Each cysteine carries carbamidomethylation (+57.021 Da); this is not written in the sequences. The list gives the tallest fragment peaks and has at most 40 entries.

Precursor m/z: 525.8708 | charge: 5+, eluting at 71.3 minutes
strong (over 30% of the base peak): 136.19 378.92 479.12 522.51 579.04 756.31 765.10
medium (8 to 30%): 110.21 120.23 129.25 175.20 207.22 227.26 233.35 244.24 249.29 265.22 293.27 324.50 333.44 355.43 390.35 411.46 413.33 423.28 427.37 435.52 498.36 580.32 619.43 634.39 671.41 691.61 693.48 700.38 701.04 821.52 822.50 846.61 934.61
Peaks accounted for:
175.20,y1
390.35,y3
619.43,y5
756.31,y6
378.92,y6^2
435.52,y7^2
579.04,y10^2
700.38,y12^2
765.10,y13^2
846.61,y14^2
227.26,b2
580.32,b5
693.48,b6
821.52,b7
411.46,b7^2
934.61,b8
671.41,b11^2
691.61,y12-H2O^2
479.12,b4 or y8^2
110.21,H immonium
136.19,Y immonium
822.50,b7 M+1
Top candidate: LLHDTLQIYEDQLSSLHNDSKR
Conf.: 0.99
Could also be: none
Modified residues: none
Formula: C113H181N33O39
Calculated mass: 2624.3194 Da
Matched intensity: 59%
Cleavages seen: 14 of 21
Neutral mass: 2624.318 Da
Stretches of unproven order: H3-T5, L13-S15, N18-D19, S20-K21

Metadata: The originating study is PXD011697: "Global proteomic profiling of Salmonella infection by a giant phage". The sample derives from Salmonella phage SPN3US. The peptides come from proteins digested with trypsin. MS used: Orbitrap Fusion Lumos. MS2 resolution: low (0.5 m/z tolerance).